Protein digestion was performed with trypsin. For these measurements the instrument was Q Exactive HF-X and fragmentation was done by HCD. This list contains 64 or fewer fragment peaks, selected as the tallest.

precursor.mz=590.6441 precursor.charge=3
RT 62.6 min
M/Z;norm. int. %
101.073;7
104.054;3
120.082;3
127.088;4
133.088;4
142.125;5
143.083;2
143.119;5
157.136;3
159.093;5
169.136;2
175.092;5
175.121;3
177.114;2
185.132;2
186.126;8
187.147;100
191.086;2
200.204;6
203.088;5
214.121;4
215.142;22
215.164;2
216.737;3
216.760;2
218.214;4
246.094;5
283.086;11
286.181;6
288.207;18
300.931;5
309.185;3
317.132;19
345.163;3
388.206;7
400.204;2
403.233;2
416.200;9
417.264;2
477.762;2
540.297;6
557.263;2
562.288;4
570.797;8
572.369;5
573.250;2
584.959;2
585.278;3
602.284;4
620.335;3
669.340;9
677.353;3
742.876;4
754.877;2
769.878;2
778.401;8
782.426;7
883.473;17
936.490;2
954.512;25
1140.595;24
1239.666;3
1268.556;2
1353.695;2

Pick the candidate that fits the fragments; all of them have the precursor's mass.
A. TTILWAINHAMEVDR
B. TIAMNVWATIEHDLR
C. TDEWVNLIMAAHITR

B. Matching b and y ions: 1 for A, 19 for B and 1 for C.

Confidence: 99%
Identified fragments:
  104.05 M immonium
  157.14 IA-CO internal
  159.09 W immonium
  175.09 AM-CO internal
  175.12 y1
  185.13 IA internal
  186.13 NV-CO internal
  187.15 a2
  203.09 AM internal
  214.12 NV internal
  215.14 b2
  246.09 MN internal
  286.18 b3
  288.21 y2
  317.13 AMN internal
  345.16 MNV internal
  400.20 NVW internal
  403.23 y3
  416.20 AMNV internal
  477.76 y8++
  540.30 y4
  562.29 y9-NH3++
  570.80 y9++
  620.34 y10++
  669.34 y5
  677.35 y11++
  742.88 y12++
  769.88 y13-NH3++
  778.40 y13++
  782.43 y6
  883.47 y7
  954.51 y8
  1140.60 y9
  1239.67 y10
  1353.70 y11